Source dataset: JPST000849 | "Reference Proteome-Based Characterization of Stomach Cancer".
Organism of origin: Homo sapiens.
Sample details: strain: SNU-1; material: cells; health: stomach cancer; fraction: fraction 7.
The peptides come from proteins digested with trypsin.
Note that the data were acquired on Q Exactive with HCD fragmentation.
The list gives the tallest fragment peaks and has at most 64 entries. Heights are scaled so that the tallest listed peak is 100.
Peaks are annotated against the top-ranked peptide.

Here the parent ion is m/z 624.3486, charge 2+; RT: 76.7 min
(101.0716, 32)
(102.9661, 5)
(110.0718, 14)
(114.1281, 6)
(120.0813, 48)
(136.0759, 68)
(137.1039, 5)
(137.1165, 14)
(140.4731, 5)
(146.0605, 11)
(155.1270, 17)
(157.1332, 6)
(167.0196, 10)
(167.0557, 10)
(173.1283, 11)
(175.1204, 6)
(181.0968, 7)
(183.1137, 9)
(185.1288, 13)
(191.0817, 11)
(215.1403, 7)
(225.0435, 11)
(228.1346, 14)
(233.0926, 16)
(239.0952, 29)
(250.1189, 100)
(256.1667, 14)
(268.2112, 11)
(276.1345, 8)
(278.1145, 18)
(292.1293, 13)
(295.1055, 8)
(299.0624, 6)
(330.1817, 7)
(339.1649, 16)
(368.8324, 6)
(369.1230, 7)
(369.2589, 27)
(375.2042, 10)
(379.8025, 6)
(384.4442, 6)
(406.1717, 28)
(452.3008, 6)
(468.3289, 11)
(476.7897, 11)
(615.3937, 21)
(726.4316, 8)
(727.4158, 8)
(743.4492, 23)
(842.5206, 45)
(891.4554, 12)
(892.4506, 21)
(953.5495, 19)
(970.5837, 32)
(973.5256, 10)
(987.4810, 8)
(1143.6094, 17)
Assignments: 155.1270 y1, 268.2112 y2, 369.2589 y3, 468.3289 y4, 615.3937 y5, 743.4492 y6, 842.5206 y7, 970.5837 y8, 278.1145 b2, 406.1717 b3, 137.1165 y1-H2O, 726.4316 y6-NH3, 953.5495 y8-NH3, 476.7897 y8-H2O^2, 250.1189 a2, 215.1403 int(TL), 228.1346 int(QV), 276.1345 int(QF), 292.1293 int(YQ), 375.2042 int(VQF), 101.0716 immonium Q, 120.0813 immonium F, 136.0759 immonium Y
First choice: NYQVQFVTLK(+8)
How sure: confident
Modified residues: a heavy SILAC label on K10; Molecular formula: C52[13C]6H90N12[15N]2O16; Calculated mass: 1246.6801 Da; Precursor error: +2.0 ppm; Matched intensity: 63%; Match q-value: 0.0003; Observed mass: 1246.683 Da